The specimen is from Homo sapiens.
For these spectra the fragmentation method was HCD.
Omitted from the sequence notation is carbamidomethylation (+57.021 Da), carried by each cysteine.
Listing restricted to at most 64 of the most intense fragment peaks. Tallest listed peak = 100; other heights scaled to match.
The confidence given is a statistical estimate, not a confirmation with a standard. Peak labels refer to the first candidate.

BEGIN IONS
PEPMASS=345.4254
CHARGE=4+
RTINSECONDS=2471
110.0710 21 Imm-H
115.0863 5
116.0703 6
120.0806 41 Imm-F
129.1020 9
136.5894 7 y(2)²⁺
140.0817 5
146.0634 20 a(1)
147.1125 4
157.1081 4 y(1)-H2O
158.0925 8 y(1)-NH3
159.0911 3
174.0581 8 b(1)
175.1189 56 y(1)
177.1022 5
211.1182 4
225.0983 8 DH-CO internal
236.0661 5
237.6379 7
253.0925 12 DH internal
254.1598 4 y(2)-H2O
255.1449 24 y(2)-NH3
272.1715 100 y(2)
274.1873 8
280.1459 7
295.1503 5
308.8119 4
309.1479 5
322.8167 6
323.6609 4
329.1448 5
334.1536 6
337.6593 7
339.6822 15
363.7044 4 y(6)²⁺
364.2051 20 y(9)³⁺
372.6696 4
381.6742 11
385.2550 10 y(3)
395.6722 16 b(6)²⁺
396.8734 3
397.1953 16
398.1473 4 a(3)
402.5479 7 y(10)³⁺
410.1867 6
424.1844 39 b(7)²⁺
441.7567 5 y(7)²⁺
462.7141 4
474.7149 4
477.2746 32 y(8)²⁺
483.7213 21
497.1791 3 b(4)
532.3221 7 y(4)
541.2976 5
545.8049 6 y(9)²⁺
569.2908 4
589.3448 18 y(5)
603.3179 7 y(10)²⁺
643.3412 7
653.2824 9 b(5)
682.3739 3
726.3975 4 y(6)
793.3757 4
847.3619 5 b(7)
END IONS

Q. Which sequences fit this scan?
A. [Acetyl]-MDHARHGFLPR
ID confidence: 0.99
Runners-up: nothing close

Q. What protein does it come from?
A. Myelin basic protein (MBP, P02686), residues 155 to 165.

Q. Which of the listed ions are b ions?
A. b1, b4, b5, b6 and b7.

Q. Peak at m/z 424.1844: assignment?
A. The annotation at m/z 424.1844 is b(7)²⁺, which stands for the first 7 residues (MDHARHG), charge 2+.